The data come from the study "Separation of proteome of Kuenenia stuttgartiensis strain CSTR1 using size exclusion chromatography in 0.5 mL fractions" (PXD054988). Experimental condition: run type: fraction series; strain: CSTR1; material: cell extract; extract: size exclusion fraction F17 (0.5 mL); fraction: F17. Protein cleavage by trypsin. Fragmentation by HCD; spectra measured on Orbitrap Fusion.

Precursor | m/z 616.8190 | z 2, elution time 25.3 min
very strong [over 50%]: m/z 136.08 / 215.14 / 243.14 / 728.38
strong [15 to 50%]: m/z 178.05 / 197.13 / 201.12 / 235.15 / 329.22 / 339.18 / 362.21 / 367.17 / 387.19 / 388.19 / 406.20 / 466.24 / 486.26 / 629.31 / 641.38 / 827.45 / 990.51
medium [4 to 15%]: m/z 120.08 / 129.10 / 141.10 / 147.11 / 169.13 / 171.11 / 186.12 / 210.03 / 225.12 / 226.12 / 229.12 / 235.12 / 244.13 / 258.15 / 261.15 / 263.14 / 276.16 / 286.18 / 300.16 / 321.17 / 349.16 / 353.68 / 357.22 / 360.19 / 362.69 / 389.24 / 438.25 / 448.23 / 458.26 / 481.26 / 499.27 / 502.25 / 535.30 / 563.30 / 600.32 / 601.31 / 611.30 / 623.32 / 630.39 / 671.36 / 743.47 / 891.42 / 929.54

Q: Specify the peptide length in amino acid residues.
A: It has 11 residues.

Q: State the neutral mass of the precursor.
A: That works out to 1231.623 Da: (m/z − 1.00728) × 2.

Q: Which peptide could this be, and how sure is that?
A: EIYVGATHPVF (99%)

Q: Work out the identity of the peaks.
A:
362.21  y3 +PVF
499.27  y4 +H
600.32  y5 +T
671.36  y6 +A
728.38  y7 +G
827.45  y8 +V
990.51  y9 +Y
243.14  b2 +EI
406.20  b3 +Y
481.26  y4-H2O
225.12  b2-H2O
388.19  b3-H2O
215.14  a2
169.13  internal-PV-CO
197.13  internal-PV
235.12  internal-HP
235.15  internal-YV-CO
263.14  internal-YV
367.17  internal-GATH
120.08  Imm-F
136.08  Imm-Y

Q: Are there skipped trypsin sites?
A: Zero missed sites.

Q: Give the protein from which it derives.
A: Ribose-phosphate pyrophosphokinase (PrsA, Q1Q7H2, Kuenenia stuttgartiensis), residues 250 to 260.